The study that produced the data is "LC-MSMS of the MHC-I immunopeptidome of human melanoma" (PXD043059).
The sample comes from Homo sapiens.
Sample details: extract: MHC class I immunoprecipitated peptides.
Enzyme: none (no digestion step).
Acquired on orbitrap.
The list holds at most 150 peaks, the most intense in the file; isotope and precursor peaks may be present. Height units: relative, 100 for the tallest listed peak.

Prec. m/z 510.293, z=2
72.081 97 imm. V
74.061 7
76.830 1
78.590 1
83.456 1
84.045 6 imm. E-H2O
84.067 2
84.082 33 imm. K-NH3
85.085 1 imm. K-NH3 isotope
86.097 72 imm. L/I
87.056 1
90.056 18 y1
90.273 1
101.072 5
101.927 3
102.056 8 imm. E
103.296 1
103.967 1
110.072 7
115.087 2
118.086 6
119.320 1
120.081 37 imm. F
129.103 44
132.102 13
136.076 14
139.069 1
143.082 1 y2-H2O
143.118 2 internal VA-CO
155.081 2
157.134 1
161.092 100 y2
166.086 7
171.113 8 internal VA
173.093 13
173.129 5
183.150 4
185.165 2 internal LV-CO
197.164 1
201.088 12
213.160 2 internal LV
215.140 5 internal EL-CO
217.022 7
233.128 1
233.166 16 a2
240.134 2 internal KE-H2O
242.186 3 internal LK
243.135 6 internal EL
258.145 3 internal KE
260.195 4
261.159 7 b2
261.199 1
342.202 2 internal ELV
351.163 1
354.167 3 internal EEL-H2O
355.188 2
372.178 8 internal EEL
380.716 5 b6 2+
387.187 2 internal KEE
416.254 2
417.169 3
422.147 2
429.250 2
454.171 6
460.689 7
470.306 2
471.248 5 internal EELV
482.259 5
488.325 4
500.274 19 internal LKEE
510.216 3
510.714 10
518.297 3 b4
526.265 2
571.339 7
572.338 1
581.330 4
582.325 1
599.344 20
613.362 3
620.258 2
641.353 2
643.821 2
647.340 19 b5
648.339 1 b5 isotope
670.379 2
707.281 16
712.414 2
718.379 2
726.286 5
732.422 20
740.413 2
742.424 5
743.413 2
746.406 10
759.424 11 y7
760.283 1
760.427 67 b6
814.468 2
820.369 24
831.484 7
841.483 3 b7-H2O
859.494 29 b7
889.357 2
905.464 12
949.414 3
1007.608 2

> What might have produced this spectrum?
FLKEELVAA - firm, 98%

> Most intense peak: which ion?
m/z 161.092 is identified as y2, representing the last 2 residues (AA), charge 1+.

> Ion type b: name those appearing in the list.
b2, b4, b5, b6 and b7.

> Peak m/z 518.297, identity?
m/z 518.297: b4, the first 4 residues (FLKE), charge 1+.

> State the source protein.
Catenin alpha-1 (CTNNA1, P35221), residues 85 to 93.